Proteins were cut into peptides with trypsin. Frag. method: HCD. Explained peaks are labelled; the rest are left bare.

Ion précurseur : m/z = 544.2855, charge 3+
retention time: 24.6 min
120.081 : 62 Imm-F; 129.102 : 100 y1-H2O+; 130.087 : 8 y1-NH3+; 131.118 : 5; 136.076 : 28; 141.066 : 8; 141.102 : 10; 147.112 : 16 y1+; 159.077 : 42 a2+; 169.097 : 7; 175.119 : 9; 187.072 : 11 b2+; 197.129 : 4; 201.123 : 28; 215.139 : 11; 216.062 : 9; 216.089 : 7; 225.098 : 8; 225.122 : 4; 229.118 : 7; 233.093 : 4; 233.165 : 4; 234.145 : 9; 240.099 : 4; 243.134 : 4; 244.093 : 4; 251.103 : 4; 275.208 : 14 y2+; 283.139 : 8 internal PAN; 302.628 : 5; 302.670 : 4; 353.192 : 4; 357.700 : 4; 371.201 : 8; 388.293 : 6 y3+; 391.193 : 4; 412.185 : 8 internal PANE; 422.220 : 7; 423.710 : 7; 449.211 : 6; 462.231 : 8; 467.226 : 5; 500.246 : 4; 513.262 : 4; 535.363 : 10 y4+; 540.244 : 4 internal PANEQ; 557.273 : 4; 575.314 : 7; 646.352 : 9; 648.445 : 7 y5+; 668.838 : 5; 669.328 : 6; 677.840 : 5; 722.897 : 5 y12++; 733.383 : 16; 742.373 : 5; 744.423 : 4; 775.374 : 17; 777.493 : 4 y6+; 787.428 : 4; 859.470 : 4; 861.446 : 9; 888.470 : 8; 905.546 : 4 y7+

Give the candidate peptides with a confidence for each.
DAPANEQQELFIKK, 99%

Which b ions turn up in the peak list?
b2.

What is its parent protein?
Serine/threonine protein phosphatase 2A regulatory subunit (EmuJ_000253800, A0A087W246), residues 43 to 56.

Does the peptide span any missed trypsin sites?
Cleavage was missed after K13, for a total of 1.

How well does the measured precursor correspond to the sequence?
Theory gives m/z 544.2860; the error is then -1.0 ppm.